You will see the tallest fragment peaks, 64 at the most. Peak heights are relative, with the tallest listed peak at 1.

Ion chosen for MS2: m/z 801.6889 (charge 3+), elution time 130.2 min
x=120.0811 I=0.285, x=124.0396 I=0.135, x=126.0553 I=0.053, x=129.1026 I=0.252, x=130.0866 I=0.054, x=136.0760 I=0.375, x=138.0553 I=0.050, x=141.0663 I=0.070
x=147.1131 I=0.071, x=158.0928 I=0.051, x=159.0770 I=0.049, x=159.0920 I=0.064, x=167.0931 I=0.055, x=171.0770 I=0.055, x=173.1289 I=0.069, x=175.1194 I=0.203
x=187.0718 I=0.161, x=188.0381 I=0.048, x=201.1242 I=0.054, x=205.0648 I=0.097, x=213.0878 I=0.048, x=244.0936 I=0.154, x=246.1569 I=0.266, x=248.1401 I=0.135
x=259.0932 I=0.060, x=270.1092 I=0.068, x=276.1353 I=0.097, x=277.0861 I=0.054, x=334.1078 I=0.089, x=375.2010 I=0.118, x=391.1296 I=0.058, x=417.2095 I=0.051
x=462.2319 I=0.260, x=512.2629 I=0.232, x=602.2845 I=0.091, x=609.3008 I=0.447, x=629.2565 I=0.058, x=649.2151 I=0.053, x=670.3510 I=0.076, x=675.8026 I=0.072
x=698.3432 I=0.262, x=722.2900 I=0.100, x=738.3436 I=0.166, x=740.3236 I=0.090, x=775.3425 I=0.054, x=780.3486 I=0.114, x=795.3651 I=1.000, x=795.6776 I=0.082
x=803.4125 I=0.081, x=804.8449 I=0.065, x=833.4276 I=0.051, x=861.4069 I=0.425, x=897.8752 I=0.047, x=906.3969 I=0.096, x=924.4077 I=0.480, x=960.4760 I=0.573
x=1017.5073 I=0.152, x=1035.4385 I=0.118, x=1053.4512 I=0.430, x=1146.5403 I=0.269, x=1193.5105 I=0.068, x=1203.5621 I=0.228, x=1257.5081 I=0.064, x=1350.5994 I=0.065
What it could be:
#1 [+57.0215]-AFVHWYVGEGM[+15.9949]EEGEFSEAR: outside chance, 35%
#2 AFVH[+57.0215]WYVGEGM[+15.9949]EEGEFSEAR: outside chance, 10%
#3 anything else: uncertain, 55%
Precursor neutral mass: 2402.045 Da
Fragment annotation for the first candidate: 120.0811 = Imm-F; 136.0760 = Imm-Y; 158.0928 = y1-NH3+; 159.0770 = internal-GE-CO; 159.0920 = Imm-W; 175.1194 = y1+; 187.0718 = internal-GE; 205.0648 = internal-GM[+15.9949]; 244.0936 = internal-GEG; 246.1569 = y2+; 248.1401 = a2+; 259.0932 = internal-EE; 276.1353 = b2+; 277.0861 = internal-M[+15.9949]E; 334.1078 = internal-EGM[+15.9949]; 375.2010 = b3+; 391.1296 = internal-GEGM[+15.9949]; 462.2319 = y4+; 512.2629 = b4+; 602.2845 = b10++; 609.3008 = y5+; 629.2565 = y11++; 670.3510 = a5+; 675.8026 = b11++; 698.3432 = b5+; 722.2900 = y13++; 738.3436 = y6+; 740.3236 = b12++; 780.3486 = precursor-CH4SO+++; 795.3651 = y7+; 795.6776 = precursor-H2O+++; 804.8449 = b13++; 861.4069 = b6+; 897.8752 = b15++; 906.3969 = y8-H2O+; 924.4077 = y8+; 960.4760 = b7+; 1035.4385 = y9-H2O+; 1053.4512 = y9+; 1146.5403 = b9+; 1193.5105 = y11-CH4SO+; 1203.5621 = b10+; 1257.5081 = y11+; 1350.5994 = b11+

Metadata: The origin of the sample is Bombyx mori. The study characterises the N-glycome and N-glycoproteome of the silkworm Bombyx mori larvae and pupae, including virus-susceptible and virus-resistant strains, and finds glucuronylated and phosphorylcholine-modified glycans. The deposited run is a HILIC-enriched tryptic glycopeptide sample used to identify which proteins carry these glycans. Silkworm proteins, HILIC-enriched and trypsin-digested in solution (or gel bands in-gel digested), run on an Ultimate 3000 nano-HPLC with PepMap precolumn and a Q Exactive HF by LC-MS/MS. Recorded for this sample: extract: HILIC glycopeptide enrichment, trypsin in-solution digest. Protease used: trypsin. The measurements used Q Exactive HF as the mass spectrometer and HCD for fragmentation.